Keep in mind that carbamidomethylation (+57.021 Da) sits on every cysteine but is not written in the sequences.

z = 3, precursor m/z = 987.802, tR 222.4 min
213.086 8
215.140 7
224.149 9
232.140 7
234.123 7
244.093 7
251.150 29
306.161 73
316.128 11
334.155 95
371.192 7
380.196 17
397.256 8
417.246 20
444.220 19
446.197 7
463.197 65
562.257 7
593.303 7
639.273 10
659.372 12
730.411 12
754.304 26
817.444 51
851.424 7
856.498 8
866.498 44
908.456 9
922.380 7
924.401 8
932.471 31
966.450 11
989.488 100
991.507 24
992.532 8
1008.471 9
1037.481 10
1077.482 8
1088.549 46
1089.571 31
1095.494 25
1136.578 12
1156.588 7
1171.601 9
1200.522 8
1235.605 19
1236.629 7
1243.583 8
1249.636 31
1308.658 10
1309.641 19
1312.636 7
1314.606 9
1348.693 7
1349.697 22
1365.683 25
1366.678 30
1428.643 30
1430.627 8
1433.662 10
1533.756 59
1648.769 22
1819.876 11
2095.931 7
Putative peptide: FWEVISDEHGIDPAGGYVGDSALQ(deam)LER, probability 0.99
Monoisotopic mass: 2960.3828 Da; Bonds covered: 15 of 26; Protein match: Tubulin beta-6 chain (TUBB6, Q9BUF5); Residues: 20-46; Neutral mass: 2960.384 Da; Residues the ladder does not order: F1-W2, I5-G10, P13-A14, G16-Y17, L23-Q24, L25-R27
Peak annotations:
213.086	internal-DP
306.161	a2
316.128	internal-WE
334.155	b2
417.246	y3
463.197	b3
562.257	b4
659.372	y5
730.411	y6
817.444	y7
932.471	y8
989.488	y9
1088.549	y10
1200.522	b10
1308.658	y12
1314.606	y25++
1365.683	y13
1366.678	y13 isotope
1428.643	b12
1533.756	y15
1648.769	y16

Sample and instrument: The specimen is from Homo sapiens. Sample conditions: material: eutopic endometrial stromal cells; clinical group: control (no endometriosis); method: SILAC spike-in standard, Q Exactive LC-MS/MS. Protease: trypsin. Dissociation method: HCD.